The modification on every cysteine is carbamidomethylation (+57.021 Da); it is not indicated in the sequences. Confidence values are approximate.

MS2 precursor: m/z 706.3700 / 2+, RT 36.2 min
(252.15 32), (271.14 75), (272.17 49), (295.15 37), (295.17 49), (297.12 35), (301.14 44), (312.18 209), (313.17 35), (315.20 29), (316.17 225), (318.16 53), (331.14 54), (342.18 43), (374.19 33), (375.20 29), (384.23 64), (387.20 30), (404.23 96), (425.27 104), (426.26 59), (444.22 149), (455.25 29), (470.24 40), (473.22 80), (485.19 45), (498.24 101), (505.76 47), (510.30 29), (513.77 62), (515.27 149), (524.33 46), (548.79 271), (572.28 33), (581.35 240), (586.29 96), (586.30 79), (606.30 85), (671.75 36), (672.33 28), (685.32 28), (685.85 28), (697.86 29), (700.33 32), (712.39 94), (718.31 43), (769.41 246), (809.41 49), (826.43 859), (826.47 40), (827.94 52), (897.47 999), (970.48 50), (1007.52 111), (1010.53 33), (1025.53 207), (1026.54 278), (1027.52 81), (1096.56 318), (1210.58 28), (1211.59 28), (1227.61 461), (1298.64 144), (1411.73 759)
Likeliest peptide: IAMAQAGGMGVLHR - very strong
Formula: C59H102N20O16S2 | Theoretical neutral mass: 1410.7224 Da | Matched intensity: 72% | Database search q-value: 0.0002 | From protein: Inosine-5'-monophosphate dehydrogenase (guaB, A0A0H3C768) | Location: 57-70 | Peptide ends: one end was not made by the enzyme | Residues the ladder does not order: H13-R14
Fragment ions: 295.15 [y2-17]; 312.18 [y2]; 316.17 [b3]; 331.14 [internal MAQ]; 387.20 [b4]; 425.27 [y3]; 498.24 [b5-17]; 515.27 [b5]; 524.33 [y4]; 548.79 [y11^2]; 581.35 [y5]; 586.30 [b6]; 697.86 [precursor-17^2]; 700.33 [b8]; 712.39 [y6]; 769.41 [y7]; 809.41 [y8-17]; 826.43 [y8]; 897.47 [y9]; 1025.53 [y10]; 1096.56 [y11]; 1210.58 [y12-17]; 1211.59 [y12-17+i]; 1227.61 [y12]; 1298.64 [y13]; 1411.73 [precursor]

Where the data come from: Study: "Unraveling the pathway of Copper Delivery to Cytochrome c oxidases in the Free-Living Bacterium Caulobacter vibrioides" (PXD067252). Origin (species): Caulobacter vibrioides NA1000. Conditions of this sample: strain: NA1000; material: whole cells. Proteolytic enzyme: trypsin. MS used: timsTOF Pro.